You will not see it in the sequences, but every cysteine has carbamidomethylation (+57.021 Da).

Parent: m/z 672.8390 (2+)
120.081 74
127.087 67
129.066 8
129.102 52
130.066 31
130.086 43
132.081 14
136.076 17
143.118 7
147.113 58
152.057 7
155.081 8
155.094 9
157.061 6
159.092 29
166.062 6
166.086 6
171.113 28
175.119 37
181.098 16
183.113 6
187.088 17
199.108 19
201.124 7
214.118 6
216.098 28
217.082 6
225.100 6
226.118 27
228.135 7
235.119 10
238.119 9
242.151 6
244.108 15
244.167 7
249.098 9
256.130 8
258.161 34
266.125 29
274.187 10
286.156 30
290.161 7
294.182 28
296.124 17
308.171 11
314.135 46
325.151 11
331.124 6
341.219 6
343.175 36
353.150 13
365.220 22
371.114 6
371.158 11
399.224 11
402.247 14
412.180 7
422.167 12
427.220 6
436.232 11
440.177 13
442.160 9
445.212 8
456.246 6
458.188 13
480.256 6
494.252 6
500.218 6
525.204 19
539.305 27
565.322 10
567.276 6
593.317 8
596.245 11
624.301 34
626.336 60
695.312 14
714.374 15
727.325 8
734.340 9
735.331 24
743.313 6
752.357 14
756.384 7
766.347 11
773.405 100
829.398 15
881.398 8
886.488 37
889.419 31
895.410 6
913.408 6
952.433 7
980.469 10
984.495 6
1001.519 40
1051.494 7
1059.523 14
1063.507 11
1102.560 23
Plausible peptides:
  VWGIHQGSDAFK (confidence 0.99)
Calculated monoisotopic mass: 1343.6622 Da
Error: +0.9 ppm
Bond coverage: 9 of 11
Residues the ladder does not order: V1-W2, S8-D9
Fragment matches:
147.113 y1 +K
294.182 y2 +F
365.220 y3 +A
567.276 y5 +SD
624.301 y6 +G
752.357 y7 +Q
889.419 y8 +H
445.212 y8++
1059.523 y10 +GI
286.156 b2 +VW
343.175 b3 +G
593.317 b5 +IH
980.469 b9
1051.494 b10 +A
129.102 y1-H2O
130.086 y1-NH3
734.340 y7-H2O
735.331 y7-NH3
984.495 y9-H2O
258.161 a2
565.322 a5
308.171 GIH internal
331.124 GSDA internal
436.232 GIHQ internal
494.252 WGIH internal
120.081 imm F
159.092 imm W

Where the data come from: Species listed for the study: Candida albicans and Proteus mirabilis HI4320. Recorded for this sample: strain: HI4320; medium: KBM cell culture medium; treatment: none (unconditioned medium); time: 5 h. Proteolytic enzyme: trypsin. Instrument: Q Exactive HF.